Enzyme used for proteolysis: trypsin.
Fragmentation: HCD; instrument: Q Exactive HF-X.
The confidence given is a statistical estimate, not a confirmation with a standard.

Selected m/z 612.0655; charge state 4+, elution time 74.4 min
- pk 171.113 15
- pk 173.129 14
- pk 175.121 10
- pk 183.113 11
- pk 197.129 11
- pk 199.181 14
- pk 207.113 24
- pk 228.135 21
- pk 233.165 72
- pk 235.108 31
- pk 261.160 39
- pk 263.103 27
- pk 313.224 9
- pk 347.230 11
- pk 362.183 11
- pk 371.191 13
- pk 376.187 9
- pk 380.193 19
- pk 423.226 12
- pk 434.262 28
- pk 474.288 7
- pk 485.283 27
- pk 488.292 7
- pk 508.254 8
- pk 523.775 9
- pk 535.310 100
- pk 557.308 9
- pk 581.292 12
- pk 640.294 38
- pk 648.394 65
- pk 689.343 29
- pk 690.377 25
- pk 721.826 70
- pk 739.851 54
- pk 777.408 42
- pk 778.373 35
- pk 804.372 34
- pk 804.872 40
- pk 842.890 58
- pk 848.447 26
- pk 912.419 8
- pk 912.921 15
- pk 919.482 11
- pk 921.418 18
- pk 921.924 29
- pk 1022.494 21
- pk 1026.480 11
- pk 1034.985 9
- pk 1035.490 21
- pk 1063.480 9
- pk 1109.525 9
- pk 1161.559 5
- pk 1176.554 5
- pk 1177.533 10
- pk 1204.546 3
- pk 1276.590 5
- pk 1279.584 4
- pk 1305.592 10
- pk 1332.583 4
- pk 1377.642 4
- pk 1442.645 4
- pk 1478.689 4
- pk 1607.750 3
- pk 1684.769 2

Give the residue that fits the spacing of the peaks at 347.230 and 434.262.
The separation is 87.032, consistent with serine (S) at residue mass 87.032.

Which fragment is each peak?
347.230,y3
362.183,b3-H2O
380.193,b3
434.262,y4
508.254,b4
535.310,y5
640.294,b10++
648.394,y6
721.826,b11++
778.373,b12++
842.890,b13++
1279.584,b10
1442.645,b11
1684.769,b13

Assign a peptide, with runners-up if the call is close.
  EIHQDWANREYIEIITSSIK [0.99]

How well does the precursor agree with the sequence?
Expected m/z 612.0657; deviation -0.3 ppm.